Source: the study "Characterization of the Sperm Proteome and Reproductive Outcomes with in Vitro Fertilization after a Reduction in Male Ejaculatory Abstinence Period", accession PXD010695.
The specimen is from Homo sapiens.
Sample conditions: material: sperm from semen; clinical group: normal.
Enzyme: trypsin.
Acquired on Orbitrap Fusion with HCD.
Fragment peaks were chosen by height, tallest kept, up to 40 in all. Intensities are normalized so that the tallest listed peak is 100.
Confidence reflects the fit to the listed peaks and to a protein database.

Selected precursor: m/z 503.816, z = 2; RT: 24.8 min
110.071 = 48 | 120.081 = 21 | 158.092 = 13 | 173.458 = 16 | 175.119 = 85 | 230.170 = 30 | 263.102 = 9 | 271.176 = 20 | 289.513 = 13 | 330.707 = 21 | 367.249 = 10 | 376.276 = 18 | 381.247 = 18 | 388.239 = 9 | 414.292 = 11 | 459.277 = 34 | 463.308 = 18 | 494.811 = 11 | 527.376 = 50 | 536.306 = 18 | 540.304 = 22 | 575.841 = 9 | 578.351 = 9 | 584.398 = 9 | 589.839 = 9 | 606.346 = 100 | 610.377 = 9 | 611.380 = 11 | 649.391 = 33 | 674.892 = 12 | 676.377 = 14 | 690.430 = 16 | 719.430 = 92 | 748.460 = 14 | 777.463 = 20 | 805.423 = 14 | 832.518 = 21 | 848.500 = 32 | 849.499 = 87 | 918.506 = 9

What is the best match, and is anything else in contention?
[TMT6plex]-SAAFLLR (prob. 99%)

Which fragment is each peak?
m/z 175.119: y1
m/z 690.430: y6
m/z 388.239: b2
m/z 459.277: b3
m/z 606.346: b4
m/z 719.430: b5
m/z 832.518: b6
m/z 158.092: y1-NH3
m/z 271.176: y2-NH3
m/z 578.351: a4
m/z 494.811: parent-H2O²⁺
m/z 120.081: imm. F
m/z 230.170: tag ion

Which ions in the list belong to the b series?
b2, b3, b4, b5 and b6.

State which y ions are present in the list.
y1 and y6.

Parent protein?
Nucleolar protein 4-like (NOL4L, Q96MY1), residues 417 to 423 (shared; other genes: 2).

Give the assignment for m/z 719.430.
Ion: b5. m/z: 719.430. Corresponds to the first 5 residues (SAAFL), charge 1+.